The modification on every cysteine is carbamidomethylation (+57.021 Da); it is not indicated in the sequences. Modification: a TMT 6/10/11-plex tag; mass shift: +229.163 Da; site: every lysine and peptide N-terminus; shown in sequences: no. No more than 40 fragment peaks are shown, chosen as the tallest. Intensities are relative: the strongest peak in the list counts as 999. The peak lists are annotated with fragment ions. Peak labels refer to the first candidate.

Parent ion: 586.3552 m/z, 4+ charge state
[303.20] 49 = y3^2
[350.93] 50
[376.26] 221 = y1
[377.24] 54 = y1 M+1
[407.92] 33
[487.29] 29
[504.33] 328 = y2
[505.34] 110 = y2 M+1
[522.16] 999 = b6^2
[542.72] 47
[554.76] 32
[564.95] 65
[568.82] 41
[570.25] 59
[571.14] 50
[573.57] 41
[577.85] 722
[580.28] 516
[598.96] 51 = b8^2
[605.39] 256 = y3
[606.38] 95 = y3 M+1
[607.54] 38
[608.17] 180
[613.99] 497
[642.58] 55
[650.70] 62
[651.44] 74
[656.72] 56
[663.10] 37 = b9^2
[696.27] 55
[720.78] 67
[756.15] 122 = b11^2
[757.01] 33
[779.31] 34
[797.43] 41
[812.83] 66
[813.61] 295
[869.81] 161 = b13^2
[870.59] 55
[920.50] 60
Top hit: LTAGLKPGQDANLTQK
Posterior probability: 0.99
Mods: only the fixed ones; Formula: C95[13C]12H183N24[15N]3O30; Calculated mass: 2341.3938 Da; Intensity explained: 43%; Bonds covered: 7 of 15; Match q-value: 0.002; Source protein: Trafficking protein particle complex subunit 11 (TRAPPC11, Q7Z392); Position in protein: 789-804; Observed mass: 2341.392 Da; Order not shown by the fragments: L1-K6, P7-G8, D10-A11, N12-L13

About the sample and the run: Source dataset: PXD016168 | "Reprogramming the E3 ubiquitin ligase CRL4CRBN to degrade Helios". Derived from Homo sapiens. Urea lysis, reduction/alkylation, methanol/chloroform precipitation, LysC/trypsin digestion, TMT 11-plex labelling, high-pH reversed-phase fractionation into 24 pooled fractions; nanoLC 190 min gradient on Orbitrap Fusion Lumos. The sample: run type: fraction series; strain: Jurkat; material: cells; health: T-cell acute lymphoblastic leukemia cell line; time: 4 hours; tmt channels: vehicle (DMSO) x3, ALV1 1 µM, ALV2 1 µM; fraction: 3. Digestion enzyme: trypsin. Run on Orbitrap Fusion Lumos, fragmented with CID. Expect fragment mass errors of up to 0.5 m/z.